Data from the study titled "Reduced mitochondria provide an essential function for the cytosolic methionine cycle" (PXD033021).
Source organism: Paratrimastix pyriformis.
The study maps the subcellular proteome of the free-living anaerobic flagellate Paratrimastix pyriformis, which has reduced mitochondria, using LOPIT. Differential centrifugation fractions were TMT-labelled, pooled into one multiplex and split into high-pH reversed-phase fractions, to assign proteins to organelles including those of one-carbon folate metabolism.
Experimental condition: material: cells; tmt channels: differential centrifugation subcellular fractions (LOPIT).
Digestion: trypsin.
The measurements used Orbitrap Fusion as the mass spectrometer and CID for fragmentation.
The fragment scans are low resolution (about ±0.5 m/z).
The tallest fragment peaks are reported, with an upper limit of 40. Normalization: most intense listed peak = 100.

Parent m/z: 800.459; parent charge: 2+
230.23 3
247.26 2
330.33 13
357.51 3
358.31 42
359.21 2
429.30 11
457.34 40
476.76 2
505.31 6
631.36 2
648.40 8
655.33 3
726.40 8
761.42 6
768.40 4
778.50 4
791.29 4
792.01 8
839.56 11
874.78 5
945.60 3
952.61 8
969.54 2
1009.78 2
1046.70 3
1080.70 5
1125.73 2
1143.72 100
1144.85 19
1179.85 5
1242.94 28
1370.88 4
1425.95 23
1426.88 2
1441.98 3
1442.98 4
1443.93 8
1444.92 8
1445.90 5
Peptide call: (tmt)-QVPTALIGAVMDR
Conf.: 0.99
Modifications: a TMT 6/10/11-plex tag on the N-terminus | Molecular formula: C67[13C]4H123N18[15N]O20S | Calculated monoisotopic mass: 1598.9017 Da | Bonds covered: 11 of 12 | Source protein: RING-type domain-containing protein (PAPYR_6404, A0ABQ8UFE7) | Measured neutral mass: 1598.903 Da
Annotated peaks: 330.33 (a1), 358.31 (b1), 359.21 (b1+i), 429.30 (a2), 457.34 (b2), 631.36 (y6-NH3), 648.40 (y6), 655.33 (b4), 726.40 (b5), 761.42 (y7), 839.56 (b6), 945.60 (y9), 952.61 (b7), 1009.78 (b8), 1046.70 (y10), 1080.70 (b9), 1125.73 (y11-H2O), 1143.72 (y11), 1144.85 (y11+i), 1179.85 (b10), 1242.94 (y12), 1425.95 (b12), 1426.88 (b12+i)